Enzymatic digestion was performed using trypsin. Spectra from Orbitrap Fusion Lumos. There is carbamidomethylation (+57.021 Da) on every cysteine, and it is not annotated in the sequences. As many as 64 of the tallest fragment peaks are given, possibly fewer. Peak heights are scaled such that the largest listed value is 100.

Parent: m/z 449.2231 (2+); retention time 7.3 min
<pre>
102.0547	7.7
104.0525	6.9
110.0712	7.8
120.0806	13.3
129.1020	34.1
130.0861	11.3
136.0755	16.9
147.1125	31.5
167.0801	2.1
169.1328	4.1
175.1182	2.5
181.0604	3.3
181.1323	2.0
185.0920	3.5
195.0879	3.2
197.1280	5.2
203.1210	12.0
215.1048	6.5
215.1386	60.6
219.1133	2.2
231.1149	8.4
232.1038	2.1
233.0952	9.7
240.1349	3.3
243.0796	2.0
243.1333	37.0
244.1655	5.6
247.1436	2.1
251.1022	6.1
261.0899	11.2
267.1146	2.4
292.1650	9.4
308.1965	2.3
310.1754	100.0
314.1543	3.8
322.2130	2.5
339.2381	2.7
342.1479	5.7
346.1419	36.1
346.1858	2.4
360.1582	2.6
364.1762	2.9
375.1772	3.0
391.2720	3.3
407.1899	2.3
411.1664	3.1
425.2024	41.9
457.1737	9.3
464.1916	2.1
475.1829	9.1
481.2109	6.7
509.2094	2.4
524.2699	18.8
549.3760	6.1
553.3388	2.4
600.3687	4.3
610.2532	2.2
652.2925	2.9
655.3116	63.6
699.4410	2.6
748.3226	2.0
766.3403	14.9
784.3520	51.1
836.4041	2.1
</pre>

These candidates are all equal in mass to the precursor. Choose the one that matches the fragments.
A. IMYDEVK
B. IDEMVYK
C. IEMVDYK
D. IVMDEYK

C, namely IEMVDYK. Matched fragment ions of the b and y series: 2 for A, 3 for B, 7 for C and 3 for D.

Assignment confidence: confident
Ion assignments:
102.0547 immonium E
104.0525 immonium M
129.1020 y1-H2O
130.0861 y1-NH3
136.0755 immonium Y
147.1125 y1
203.1210 internal MV-CO
215.1386 a2
231.1149 internal MV
233.0952 internal EM-CO
243.0796 internal EM-H2O
243.1333 b2
261.0899 internal EM
292.1650 y2-H2O
310.1754 y2
342.1479 internal EMV-H2O
346.1419 internal MVD
360.1582 internal EMV
407.1899 y3-H2O
425.2024 y3
475.1829 internal EMVD
524.2699 y4
655.3116 y5
766.3403 y6-H2O
784.3520 y6